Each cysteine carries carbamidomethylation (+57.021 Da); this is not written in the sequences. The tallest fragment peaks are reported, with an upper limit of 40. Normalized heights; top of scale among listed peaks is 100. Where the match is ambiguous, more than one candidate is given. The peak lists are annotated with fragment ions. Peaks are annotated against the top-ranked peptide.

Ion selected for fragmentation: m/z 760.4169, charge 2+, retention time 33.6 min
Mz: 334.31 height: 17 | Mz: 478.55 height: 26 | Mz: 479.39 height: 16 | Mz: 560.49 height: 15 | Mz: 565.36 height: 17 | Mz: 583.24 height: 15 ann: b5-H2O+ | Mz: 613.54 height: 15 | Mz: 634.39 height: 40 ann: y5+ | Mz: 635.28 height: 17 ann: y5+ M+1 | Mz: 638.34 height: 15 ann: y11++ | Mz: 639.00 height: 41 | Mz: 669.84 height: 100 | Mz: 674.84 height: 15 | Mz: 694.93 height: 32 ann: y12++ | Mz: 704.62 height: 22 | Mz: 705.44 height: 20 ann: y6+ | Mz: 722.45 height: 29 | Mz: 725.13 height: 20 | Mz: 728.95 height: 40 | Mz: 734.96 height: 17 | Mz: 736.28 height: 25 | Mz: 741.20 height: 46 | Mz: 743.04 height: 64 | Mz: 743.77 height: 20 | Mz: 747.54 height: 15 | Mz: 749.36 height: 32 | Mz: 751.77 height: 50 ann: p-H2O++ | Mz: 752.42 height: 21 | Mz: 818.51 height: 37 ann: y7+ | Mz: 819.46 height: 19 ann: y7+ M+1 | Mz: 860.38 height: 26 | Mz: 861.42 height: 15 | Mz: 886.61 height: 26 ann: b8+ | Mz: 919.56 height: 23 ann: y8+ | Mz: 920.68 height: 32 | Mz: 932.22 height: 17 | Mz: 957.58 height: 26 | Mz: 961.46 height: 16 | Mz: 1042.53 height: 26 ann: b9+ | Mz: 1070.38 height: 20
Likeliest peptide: MINNQTLARPYAK 99%
Mods: none
Molecular formula: C66H110N20O19S
Precursor error: +14.2 ppm
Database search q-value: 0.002

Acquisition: Conditions of this sample: organism: Azotobacter chroococcum; strain: NCIMB 8003; material: cells. For digestion, trypsin was used. Fragment spectra were generated by CID and measured on Orbitrap Fusion. MS2 resolution: low (0.5 m/z tolerance).